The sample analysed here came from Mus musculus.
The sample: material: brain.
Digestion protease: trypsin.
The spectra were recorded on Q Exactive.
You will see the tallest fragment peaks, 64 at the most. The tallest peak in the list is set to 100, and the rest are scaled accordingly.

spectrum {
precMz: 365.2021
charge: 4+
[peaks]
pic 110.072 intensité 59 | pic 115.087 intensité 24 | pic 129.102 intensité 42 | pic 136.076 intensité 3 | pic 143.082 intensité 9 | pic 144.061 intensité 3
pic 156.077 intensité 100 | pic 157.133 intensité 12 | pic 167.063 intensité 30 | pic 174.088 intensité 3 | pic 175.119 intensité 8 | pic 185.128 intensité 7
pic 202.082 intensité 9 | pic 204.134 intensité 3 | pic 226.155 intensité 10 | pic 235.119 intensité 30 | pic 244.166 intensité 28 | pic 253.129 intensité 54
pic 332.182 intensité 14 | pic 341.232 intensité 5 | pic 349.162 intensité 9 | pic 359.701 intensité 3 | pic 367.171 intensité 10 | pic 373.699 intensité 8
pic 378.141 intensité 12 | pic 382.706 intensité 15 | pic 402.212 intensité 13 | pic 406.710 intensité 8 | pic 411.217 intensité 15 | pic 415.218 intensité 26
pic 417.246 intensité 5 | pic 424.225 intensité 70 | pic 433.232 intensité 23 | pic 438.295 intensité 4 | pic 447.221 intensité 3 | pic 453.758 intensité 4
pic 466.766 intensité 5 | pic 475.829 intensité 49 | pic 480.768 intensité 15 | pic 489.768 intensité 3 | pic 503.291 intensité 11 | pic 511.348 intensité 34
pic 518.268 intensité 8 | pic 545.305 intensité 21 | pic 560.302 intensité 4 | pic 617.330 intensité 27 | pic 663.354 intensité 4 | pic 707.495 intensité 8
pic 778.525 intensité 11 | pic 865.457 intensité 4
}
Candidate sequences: {"NSKPVHTTILNPH": 0.99}
Modifications: none | Elemental formula: C64H104N20O19 | Calculated mass: 1456.7787 Da | Explained intensity: 50% | Bond coverage: 8 of 12 | Source protein: Calcium/calmodulin-dependent protein kinase type II subunit alpha (Camk2a, P11798) | Termini: one end was not made by the enzyme | Residues the ladder does not order: N1-S2, K3-H6
Matched peaks: 156.08 is y(1), 424.23 is b(8)-H2O 2+, 110.07 is imm(H), 253.13 is y(2), 235.12 is y(2)-H2O, 433.23 is b(8) 2+, 382.71 is b(7) 2+, 480.77 is b(9)-H2O 2+, 332.18 is b(6) 2+, 226.16 is internal KP, 367.17 is y(3), 202.08 is b(2), 349.16 is y(3)-H2O, 373.70 is b(7)-H2O 2+, 663.35 is b(6), 865.46 is b(8), 174.09 is a(2), 489.77 is b(9) 2+